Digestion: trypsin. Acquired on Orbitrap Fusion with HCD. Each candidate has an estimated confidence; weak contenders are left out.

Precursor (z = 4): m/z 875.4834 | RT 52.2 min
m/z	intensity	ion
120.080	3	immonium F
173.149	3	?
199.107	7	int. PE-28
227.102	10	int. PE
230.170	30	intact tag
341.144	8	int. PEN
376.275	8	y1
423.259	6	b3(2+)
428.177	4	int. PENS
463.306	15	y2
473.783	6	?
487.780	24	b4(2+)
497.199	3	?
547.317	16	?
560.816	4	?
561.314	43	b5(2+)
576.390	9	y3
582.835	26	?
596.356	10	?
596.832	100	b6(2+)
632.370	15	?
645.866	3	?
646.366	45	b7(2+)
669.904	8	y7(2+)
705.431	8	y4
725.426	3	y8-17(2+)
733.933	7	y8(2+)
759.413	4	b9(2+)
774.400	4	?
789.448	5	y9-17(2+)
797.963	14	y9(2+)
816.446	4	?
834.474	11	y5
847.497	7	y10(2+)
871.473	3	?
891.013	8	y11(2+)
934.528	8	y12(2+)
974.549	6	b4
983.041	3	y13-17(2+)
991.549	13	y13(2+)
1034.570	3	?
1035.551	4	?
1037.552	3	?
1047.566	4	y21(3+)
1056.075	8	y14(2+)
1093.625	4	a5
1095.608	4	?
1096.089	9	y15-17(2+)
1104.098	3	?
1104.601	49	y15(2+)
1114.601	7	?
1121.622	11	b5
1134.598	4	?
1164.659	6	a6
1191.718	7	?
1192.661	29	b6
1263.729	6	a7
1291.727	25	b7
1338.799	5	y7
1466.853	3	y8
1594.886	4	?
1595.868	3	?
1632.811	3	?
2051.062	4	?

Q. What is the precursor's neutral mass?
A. 3497.904 Da, found by subtracting 1.00728 from the m/z and multiplying the difference by 4.

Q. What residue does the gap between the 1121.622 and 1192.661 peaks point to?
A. Observed 71.039, residue mass 71.037, matched to alanine (A).

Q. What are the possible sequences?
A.
* [TMT6plex]-EK[TMT6plex]EEFAVPENSSVQQFK[TMT6plex]EEISK[TMT6plex], very strong, 99%

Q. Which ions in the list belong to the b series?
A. b3, b4, b5, b6, b7 and b9.

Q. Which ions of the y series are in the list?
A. y1, y2, y3, y4, y5, y7, y8, y9, y10, y11, y12, y13, y14, y15 and y21.